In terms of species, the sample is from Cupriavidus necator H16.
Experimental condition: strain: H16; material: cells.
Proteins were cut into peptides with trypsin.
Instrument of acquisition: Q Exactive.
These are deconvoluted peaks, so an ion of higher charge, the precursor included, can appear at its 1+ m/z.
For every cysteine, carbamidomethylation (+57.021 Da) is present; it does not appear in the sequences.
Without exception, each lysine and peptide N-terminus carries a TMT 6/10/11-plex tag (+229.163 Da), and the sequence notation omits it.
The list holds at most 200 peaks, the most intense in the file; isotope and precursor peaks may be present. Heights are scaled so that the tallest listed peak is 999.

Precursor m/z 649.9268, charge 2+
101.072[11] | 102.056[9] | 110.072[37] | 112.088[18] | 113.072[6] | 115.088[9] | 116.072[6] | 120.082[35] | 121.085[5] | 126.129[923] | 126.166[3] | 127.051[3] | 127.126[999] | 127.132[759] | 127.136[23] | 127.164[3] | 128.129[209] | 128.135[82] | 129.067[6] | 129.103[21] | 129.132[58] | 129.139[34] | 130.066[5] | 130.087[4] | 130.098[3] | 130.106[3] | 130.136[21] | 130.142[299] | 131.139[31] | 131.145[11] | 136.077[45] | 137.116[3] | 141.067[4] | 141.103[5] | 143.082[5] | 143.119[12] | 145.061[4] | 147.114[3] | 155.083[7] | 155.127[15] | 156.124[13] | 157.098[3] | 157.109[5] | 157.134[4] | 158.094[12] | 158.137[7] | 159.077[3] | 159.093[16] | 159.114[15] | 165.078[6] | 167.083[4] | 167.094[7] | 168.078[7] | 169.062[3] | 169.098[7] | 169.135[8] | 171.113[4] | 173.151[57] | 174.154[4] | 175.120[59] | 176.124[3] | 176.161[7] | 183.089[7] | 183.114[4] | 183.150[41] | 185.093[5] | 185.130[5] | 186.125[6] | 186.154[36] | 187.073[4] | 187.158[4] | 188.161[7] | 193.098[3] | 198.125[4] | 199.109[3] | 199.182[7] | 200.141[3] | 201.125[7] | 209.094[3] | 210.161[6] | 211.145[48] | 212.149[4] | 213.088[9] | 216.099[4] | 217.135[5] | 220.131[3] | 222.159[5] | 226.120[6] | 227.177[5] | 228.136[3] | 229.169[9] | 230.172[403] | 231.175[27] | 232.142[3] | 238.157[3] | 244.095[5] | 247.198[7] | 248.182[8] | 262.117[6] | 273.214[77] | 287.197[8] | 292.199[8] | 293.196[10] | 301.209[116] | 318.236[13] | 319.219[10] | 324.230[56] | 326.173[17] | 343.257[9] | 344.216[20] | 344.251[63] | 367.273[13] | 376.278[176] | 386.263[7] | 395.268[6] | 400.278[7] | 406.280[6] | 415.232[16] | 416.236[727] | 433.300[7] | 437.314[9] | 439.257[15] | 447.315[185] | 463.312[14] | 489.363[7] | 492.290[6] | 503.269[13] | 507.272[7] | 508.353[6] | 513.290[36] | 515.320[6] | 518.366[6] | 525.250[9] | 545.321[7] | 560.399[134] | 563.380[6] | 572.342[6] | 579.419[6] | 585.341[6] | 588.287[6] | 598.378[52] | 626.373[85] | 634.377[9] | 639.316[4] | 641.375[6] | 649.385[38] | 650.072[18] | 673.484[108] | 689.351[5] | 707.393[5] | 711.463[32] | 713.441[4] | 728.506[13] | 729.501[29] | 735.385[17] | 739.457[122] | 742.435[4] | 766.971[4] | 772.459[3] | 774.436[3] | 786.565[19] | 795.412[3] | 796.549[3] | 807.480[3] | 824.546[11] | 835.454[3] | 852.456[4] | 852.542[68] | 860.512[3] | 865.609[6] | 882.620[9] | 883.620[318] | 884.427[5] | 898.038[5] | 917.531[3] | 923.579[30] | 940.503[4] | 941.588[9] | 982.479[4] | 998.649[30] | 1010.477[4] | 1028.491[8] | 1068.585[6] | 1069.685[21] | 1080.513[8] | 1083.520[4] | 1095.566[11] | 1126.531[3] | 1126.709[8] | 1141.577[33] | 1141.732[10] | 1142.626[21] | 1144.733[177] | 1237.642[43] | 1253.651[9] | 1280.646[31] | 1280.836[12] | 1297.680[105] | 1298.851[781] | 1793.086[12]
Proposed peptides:
1) ADPILIAK (confident)
PTMs: only the fixed ones
Calculated monoisotopic mass: 1297.8375 Da
Precursor error: +1.2 ppm
Share of listed intensity explained: 80%
Protein: DUF853 domain-containing protein (H16_A0917, Q0KD58)
Residues: 2-9
Residues the ladder does not order: none
Fragment assignments: tag reporter = 126.13, tag reporter = 127.13, tag reporter = 127.13, tag reporter = 127.14, tag reporter = 128.13, tag reporter = 128.14, tag reporter = 129.13, tag reporter = 129.14, tag reporter = 130.14, tag reporter = 130.14, tag reporter = 131.14, tag reporter = 131.15, int(IA-CO) = 157.13, int(PI-CO) = 183.15, int(DP-CO) = 185.09, int(IA) = 185.13, int(IL-CO) = 199.18, int(PI) = 211.15, int(PI) M+1 = 212.15, int(DP) = 213.09, int(IL) = 227.18, whole tag = 230.17, whole tag M+1 = 231.18, a1 = 273.21, b1 = 301.21, int(PIL) = 324.23, int(DPI) = 326.17, y1 = 376.28, b2 = 416.24, int(PILI) = 437.31, int(DPIL) = 439.26, y2 = 447.32, int(PILIA) = 508.35, b3 = 513.29, y3 = 560.40, a4 = 598.38, b4 = 626.37, y4 = 673.48, a5 = 711.46, b5 = 739.46, y5 = 786.57, a6 = 824.55, b6 = 852.54, y6 = 883.62, b7 = 923.58, y7 = 998.65, prec = 1298.85